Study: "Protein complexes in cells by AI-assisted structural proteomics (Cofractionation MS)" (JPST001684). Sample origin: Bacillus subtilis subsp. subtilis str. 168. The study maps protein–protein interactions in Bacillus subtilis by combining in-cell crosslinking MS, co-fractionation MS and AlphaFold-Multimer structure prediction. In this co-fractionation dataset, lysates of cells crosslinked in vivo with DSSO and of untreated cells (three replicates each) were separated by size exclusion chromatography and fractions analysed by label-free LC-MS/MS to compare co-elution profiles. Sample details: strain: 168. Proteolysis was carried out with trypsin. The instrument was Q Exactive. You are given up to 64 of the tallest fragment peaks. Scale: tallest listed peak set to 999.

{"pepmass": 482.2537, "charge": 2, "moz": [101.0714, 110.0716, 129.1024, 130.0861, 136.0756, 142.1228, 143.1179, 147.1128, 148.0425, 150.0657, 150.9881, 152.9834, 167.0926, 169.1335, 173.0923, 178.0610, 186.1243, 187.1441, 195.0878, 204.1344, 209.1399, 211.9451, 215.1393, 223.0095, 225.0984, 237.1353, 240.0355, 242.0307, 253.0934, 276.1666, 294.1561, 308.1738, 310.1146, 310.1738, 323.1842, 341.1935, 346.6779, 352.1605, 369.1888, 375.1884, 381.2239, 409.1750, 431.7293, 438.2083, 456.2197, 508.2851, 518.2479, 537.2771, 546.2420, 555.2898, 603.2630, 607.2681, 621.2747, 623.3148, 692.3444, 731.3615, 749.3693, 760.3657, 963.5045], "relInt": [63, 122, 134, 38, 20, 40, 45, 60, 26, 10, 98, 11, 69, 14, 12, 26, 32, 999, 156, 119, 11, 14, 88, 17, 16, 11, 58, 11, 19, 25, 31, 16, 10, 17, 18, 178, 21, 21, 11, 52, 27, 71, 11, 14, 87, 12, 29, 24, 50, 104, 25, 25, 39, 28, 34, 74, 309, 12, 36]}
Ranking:
1. TIGHVDHGK	0.99
Formula: C41H66N14O13
Calculated mass: 962.4934 Da
Precursor error: -0.6 ppm
Explained intensity: 79%
Cleavages seen: 8 of 8
Stretches of unproven order: none
Marked peaks: 110.0716: H immonium; 129.1024: y1-18; 130.0861: y1-17; 147.1128: y1; 167.0926: GH-28 internal; 186.1243: y2-18; 187.1441: a2; 195.0878: GH internal; 204.1344: y2; 209.1399: HV-28 internal; 215.1393: b2; 225.0984: DH-28 internal; 237.1353: HV internal; 253.0934: DH internal; 294.1561: GHV internal; 308.1738: IGH internal; 310.1146: DHG internal; 323.1842: y3-18; 341.1935: y3; 346.6779: y6^2+; 352.1605: HVD internal; 375.1884: y7^2+; 431.7293: y8^2+; 438.2083: y4-18; 456.2197: y4; 508.2851: b5; 537.2771: y5-18; 555.2898: y5; 623.3148: b6; 692.3444: y6; 731.3615: y7-18; 749.3693: y7; 963.5045: precursor